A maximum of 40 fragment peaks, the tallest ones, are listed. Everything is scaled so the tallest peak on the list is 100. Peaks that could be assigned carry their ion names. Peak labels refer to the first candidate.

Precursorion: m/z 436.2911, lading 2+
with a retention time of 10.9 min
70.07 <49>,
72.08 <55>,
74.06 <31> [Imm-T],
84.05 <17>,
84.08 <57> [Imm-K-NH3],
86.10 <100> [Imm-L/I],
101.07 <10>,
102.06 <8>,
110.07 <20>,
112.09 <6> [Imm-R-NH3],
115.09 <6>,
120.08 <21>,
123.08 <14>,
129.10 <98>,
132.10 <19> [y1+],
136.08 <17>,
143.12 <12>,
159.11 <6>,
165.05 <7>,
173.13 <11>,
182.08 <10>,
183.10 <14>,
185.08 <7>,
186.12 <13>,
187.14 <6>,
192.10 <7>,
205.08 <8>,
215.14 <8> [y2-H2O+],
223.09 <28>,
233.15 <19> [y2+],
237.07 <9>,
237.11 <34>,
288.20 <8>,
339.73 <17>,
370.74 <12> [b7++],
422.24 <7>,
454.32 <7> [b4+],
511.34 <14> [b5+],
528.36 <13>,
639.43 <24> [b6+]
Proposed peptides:
  RLLAGKTL 0.98
Formula: C39H74N12O10 | Error: +2.9 ppm | Explained intensity: 36% | Bonds covered: 4 of 7 | Organism: Nitrospira moscoviensis | Precursor neutral mass: 870.568 Da | Peptide ends: one end was not made by the enzyme

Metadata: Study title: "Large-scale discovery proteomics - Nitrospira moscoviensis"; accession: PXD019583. Species: Nitrospira moscoviensis. Experimental condition: strain: M-1; genome: NZ_CP011801.1; material: cells; medium: NOB mineral salts medium with nitrite; setting: membrane bioreactor, steady state; extract: membrane protein fraction (DDM solubilised). Proteins were proteolysed with chymotrypsin. The instrument was Q Exactive.